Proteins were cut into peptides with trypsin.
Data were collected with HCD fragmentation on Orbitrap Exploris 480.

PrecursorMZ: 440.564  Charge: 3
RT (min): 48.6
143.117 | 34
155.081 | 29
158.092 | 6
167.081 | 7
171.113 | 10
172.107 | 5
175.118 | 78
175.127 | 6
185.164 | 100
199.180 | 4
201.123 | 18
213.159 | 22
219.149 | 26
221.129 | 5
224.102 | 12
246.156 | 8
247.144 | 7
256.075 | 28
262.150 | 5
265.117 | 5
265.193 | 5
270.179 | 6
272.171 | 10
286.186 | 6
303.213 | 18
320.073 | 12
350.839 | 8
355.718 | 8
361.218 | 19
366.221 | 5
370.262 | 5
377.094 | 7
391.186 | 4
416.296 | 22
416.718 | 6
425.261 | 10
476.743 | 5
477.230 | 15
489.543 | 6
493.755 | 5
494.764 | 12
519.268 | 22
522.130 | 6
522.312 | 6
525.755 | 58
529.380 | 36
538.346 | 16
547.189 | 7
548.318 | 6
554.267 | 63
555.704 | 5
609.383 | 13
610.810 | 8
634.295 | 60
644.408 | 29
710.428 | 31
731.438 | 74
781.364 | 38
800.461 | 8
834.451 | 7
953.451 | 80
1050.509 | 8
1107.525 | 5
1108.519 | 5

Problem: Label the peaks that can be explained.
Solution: y1 +R (175.12); y2 +K (303.21); y3 +L (416.30); y4 +I (529.38); y4(2+) (265.19); y5 +D (644.41); y6 +S (731.44); y6(2+) (366.22); y7 +C(cys) (953.45); y7(2+) (477.23); y8 +P (1050.51); y8(2+) (525.76); y8(3+) (350.84); y9 +G (1107.53); y9(2+) (554.27); y10(2+) +L (610.81); b2 +VL (213.16); b3 +G (270.18); y1-17 (158.09); y2-17 (286.19); a2 (185.16); int(LG-28) (143.12); int(GP) (155.08); int(LG) (171.11); int(PC(cys)) (320.07); int(GPC(cys)) (377.09); int(PC(cys)SD) (522.13); y9+i (1108.52)

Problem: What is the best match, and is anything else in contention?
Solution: VLGPC(cys)SDILKR [90%]